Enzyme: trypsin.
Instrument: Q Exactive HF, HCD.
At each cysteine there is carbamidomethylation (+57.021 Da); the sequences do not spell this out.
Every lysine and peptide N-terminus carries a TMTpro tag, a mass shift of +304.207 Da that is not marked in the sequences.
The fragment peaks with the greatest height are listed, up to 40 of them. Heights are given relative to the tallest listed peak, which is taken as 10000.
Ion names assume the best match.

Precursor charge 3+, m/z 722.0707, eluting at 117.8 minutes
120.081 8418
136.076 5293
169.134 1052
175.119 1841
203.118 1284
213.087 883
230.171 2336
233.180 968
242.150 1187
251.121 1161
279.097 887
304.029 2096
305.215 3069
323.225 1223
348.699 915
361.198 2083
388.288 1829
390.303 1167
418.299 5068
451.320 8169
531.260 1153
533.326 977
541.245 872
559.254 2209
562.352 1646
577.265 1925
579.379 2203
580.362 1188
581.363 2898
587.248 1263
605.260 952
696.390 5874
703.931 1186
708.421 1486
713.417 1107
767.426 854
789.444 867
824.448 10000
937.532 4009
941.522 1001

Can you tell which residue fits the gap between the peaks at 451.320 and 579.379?
The distance between the peaks is 128.059, which fits the residue mass of glutamine (Q), 128.059.

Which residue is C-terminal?
K, lysine.

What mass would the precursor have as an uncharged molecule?
Mass (neutral) 2163.190 Da, computed as (m/z − 1.00728) × 3.

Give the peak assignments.
y1 = 451.320, y2 = 579.379, y3 = 708.421, b1 = 418.299, b2 = 581.363, b3 = 696.390, b4 = 824.448, b5 = 937.532, y2-NH3 = 562.352, a1 = 390.303, internal QL = 242.150, internal YD = 279.097, immonium F = 120.081, immonium Y = 136.076, cleaved tag = 305.215

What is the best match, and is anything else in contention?
LYDQLLQFMEQK
Confidence in the match: very high, 99%
Alternative assignments: none

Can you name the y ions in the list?
y1, y2 and y3.

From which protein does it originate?
Acyl-CoA dehydrogenase family, member 10 (Acad10, A0ABZ3NNP8), residues 666 to 677.

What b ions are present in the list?
b1, b2, b3, b4 and b5.